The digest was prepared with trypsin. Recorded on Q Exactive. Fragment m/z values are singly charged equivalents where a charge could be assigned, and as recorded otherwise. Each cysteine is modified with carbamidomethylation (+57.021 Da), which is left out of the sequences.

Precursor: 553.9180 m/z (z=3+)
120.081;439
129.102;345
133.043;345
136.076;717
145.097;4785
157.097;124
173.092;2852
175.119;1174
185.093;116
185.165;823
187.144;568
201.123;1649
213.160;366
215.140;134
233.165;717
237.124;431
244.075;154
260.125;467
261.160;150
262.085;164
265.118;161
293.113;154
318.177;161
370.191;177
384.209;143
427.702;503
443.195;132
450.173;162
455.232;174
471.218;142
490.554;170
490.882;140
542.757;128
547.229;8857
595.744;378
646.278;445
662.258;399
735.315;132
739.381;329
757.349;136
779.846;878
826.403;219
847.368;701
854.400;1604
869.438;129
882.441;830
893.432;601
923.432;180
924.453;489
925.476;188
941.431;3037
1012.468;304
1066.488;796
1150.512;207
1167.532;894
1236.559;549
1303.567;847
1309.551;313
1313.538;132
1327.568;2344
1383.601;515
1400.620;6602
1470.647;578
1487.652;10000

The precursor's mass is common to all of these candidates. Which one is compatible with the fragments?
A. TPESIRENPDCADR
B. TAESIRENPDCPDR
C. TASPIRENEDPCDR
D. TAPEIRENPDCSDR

C, that is, TASPIRENEDPCDR.

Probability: 99%
Peaks accounted for:
175.119	y1 +R
450.173	y3 +CD
547.229	y4 +P
662.258	y5 +D
595.744	y9^2+
1303.567	y10 +I
1400.620	y11 +P
1487.652	y12 +S
779.846	y13^2+ +A
173.092	b2 +TA
260.125	b3 +S
869.438	b8
1383.601	y11-NH3
1470.647	y12-NH3
735.315	y12-H2O^2+
145.097	a2
157.097	internal SP-CO
185.093	internal SP
133.043	immonium C(cam)